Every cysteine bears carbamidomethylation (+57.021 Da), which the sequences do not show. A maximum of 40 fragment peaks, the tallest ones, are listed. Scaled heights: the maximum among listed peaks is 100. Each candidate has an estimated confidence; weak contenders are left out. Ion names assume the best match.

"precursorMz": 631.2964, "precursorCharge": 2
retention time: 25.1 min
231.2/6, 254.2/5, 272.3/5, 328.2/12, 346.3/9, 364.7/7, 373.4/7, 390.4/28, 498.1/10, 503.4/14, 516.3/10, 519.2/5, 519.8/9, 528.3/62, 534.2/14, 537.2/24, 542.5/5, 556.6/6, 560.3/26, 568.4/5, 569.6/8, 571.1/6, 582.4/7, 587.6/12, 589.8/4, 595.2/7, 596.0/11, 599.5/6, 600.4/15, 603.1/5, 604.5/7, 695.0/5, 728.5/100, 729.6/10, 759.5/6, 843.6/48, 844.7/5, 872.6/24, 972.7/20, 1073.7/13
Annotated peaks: 272.3 b(3)-H2O; 364.7 y(6)++; 373.4 y(3)-NH3; 390.4 y(3); 503.4 y(4); 516.3 b(5)-H2O; 528.3 y(9)-H2O++; 534.2 b(5); 728.5 y(6); 729.6 y(6) M+1; 759.5 b(7); 843.6 y(7); 844.7 y(7) M+1; 872.6 b(8); 972.7 y(8); 1073.7 y(9)
Call: STTEDPQINEK (prob. 99%)
Mods: none
Calculated mass: 1260.5834 Da
Share of listed intensity explained: 63%
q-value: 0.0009
Protein: Protein lingerer (lig, Q86S05)
Location: 78-88
Precursor neutral mass: 1260.578 Da
Cleavage: one end was not made by the enzyme

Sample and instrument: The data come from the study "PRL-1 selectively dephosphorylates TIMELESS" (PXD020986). The origin of the sample is Drosophila melanogaster. Digestion of the proteins employed trypsin. Acquisition details: instrument LTQ Orbitrap Elite, fragmentation CID. Expect fragment mass errors of up to 0.5 m/z.